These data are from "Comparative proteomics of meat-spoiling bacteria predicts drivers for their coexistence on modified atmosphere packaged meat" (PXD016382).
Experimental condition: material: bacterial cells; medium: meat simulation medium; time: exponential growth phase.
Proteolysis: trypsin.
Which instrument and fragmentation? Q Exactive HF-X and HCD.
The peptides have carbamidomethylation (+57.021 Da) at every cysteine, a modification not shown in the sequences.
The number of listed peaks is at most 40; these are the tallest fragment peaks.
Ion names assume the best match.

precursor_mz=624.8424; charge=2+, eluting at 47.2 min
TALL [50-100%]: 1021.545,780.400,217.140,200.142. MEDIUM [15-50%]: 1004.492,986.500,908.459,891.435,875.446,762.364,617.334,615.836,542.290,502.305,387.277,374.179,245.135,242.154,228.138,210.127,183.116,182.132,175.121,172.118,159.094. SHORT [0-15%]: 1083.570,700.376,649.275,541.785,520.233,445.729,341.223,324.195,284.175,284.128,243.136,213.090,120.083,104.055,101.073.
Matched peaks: 175.121 [y1 +R]; 387.277 [y3 +VL]; 502.305 [y4 +D]; 617.334 [y5 +D]; 780.400 [y6 +Y]; 908.459 [y7 +Q]; 1021.545 [y8 +L]; 228.138 [b2 +QV]; 341.223 [b3 +L]; 891.435 [y7-NH3]; 445.729 [y7-H2O^2]; 210.127 [b2-H2O]; 324.195 [b3-NH3]; 101.073 [a1]; 200.142 [a2]; 615.836 [precursor-H2O^2]; 242.154 [int(LQ)]
First choice: QVLQYDDVLR
Certainty: very strong
Theoretical neutral mass: 1247.6510 Da
Precursor error: +15.4 ppm
Explained intensity: 49%
Cleavages seen: 7 of 9
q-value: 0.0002
Protein match: Protein translocase subunit SecA (secA, A0A2X0R1Y7)
Observed mass: 1247.670 Da
Probably mixed in: MIELIEDEEK (2+), giving 245.135 [b2]; 374.179 [b3]; 520.233 [y4]; 649.275 [y5]; 762.364 [y6]; 875.446 [y7]; 1004.492 [y8]